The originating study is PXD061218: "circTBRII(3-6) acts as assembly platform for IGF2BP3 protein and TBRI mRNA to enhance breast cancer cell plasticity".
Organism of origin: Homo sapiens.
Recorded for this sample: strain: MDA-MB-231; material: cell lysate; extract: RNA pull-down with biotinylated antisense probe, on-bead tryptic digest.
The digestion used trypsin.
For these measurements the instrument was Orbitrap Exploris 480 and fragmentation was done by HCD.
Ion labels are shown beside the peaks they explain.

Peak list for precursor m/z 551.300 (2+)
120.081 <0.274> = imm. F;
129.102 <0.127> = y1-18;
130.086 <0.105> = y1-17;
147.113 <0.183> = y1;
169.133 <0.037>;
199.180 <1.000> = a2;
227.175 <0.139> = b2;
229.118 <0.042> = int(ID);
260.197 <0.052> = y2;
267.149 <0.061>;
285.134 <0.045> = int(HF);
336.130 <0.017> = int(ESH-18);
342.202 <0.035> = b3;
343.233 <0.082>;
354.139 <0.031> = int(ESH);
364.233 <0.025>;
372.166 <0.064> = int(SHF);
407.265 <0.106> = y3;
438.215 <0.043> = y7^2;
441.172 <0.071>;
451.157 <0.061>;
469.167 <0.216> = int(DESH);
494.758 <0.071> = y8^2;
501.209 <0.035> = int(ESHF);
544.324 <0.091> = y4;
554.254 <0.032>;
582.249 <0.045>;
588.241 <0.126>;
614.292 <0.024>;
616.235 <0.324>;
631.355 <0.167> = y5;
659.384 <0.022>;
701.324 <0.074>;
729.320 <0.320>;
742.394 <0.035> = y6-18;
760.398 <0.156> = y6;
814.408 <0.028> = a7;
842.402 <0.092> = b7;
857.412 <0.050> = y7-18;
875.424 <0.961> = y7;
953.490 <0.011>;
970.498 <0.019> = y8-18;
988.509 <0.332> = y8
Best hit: IIDESHFLK
Confidence: near certain
Molecular formula: C51H80N12O15
Explained intensity: 77%
Bonds covered: 8 of 8
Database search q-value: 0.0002
Neutral mass: 1100.585 Da
Cleavage: one end was not made by the enzyme
Residues whose order the peaks leave open: none